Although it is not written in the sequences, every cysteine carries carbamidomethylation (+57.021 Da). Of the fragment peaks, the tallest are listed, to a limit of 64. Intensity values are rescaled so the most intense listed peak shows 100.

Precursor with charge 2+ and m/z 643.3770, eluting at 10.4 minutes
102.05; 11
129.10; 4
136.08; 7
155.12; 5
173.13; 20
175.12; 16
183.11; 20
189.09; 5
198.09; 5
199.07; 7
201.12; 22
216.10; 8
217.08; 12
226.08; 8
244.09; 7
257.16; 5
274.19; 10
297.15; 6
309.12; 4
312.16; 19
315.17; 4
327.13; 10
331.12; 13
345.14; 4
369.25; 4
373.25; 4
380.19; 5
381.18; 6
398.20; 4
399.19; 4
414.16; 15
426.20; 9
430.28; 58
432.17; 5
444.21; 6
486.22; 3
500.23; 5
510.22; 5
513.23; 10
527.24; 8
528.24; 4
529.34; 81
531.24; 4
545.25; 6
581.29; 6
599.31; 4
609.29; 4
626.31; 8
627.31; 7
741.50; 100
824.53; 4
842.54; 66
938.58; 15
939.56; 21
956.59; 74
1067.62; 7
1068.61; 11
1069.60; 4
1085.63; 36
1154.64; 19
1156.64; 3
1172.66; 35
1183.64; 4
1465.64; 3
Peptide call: LSENTVIVGVVR (0.99)
Molecular formula: C56H100N16O18; Error: -0.5 ppm; Neutral mass: 1284.739 Da; Residues whose order the peaks leave open: V6-I7
Peak assignments:
y7+	741.50
y5+	529.34
y9+	956.59
y8+	842.54
y4+	430.28
y10+	1085.63
y11+	1172.66
b2+	201.12
y9-NH3+	939.56
a2+	173.13
b2-H2O+	183.11
b3-H2O+	312.16
y11-H2O+	1154.64
y1+	175.12
y9-H2O+	938.58
internal-SEN	331.12
internal-SE	217.08
y10-NH3+	1068.61
imm E	102.05
internal-ENT-H2O	327.13
y2+	274.19
b4-H2O+	426.20
b6-H2O+	626.31
internal-EN-H2O	226.08
internal-NT	216.10
b5-H2O+	527.24
y10-H2O+	1067.62
internal-EN	244.09
internal-SE-H2O	199.07
b4+	444.21
internal-NTV-H2O	297.15
b5+	545.25
internal-SE-CO	189.09
internal-SENT	432.17
y2-NH3+	257.16
internal-NT-H2O	198.09
internal-NTV	315.17
y3+	373.25
internal-ENT	345.14
y8-H2O+	824.53
internal-VIVG	369.25

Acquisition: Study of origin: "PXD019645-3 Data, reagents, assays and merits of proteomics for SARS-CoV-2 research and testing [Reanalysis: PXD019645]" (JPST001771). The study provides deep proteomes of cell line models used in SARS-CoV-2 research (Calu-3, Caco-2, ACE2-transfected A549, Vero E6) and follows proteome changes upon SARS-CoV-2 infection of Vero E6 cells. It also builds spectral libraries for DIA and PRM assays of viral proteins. Sample details: material: cells. Enzymatic digestion was performed using trypsin. The experiment used Orbitrap Fusion Lumos as its mass spectrometer.